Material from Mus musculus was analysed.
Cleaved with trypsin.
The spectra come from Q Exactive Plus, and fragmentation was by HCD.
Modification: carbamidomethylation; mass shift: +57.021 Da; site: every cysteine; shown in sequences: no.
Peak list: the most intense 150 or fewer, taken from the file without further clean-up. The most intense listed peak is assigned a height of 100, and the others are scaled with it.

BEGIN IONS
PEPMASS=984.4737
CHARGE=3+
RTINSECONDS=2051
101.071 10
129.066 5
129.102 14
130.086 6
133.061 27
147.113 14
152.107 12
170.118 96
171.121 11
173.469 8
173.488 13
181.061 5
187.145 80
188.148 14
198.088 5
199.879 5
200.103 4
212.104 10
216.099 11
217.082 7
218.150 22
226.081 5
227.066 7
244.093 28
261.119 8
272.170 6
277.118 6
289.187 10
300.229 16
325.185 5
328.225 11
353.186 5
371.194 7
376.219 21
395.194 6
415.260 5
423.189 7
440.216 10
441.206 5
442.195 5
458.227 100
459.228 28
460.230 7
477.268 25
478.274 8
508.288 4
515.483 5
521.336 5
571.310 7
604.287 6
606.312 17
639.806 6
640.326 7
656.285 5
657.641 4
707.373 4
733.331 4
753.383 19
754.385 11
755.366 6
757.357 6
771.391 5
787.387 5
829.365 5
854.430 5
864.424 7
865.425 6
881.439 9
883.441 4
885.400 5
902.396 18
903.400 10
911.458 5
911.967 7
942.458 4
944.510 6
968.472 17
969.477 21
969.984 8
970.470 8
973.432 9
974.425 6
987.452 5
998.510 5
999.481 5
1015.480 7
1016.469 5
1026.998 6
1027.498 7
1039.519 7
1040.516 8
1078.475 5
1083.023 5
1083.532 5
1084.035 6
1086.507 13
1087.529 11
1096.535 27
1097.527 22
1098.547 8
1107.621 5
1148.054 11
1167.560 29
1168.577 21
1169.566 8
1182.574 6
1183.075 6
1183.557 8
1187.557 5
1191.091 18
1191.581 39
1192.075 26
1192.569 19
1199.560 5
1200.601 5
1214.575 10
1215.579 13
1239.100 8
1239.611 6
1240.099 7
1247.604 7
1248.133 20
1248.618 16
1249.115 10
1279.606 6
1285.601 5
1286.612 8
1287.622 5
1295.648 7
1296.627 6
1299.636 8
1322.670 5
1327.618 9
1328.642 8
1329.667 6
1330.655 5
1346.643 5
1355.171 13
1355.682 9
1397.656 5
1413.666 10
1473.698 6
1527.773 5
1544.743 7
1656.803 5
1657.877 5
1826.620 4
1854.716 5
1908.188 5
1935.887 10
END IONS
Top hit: DQK[+86.0368]LSELDDRADALQAGASQFETSAAK 0.90
Calculated monoisotopic mass: 2950.4156 Da | Mass error: -5.5 ppm | Intensity explained: 37% | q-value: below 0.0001 | Residues whose order the peaks leave open: D1-Q2, S5-E6, L7-D9, A11-L14
Assignments:
458.227 b3
1167.560 y12
244.093 b2
459.228 b3 13C
1096.535 y11
477.268 y5
218.150 y2
376.219 y4
753.383 y7
606.312 y6
968.472 y9
129.102 y1-18
147.113 y1
216.099 a2
754.385 y7 13C
440.216 b3-18
289.187 y3
101.071 immonium Q
881.439 y8
1239.100 y24-17^2
1040.516 y10 13C
478.274 y5 13C
1286.612 b10
1027.498 b19-18^2 13C
571.310 b4
911.967 y18^2 13C
371.194 internal ADAL
1247.604 y24^2
227.066 b2-17
864.424 y8-17
640.326 b5-18
1039.519 y10
460.230 b3 13C2
1084.035 y21^2 13C2
130.086 y1-17
1279.606 b23-18^2
1239.611 y24-17^2 13C
639.806 y13-17^2
1026.998 b19-18^2
865.425 y8-17 13C
911.458 y18^2
1287.622 b10 13C
1656.803 b14
1083.532 y21^2 13C
787.387 b6
441.206 b3-17
1083.023 y21^2
226.081 b2-18
200.103 internal AGA
883.441 b7-17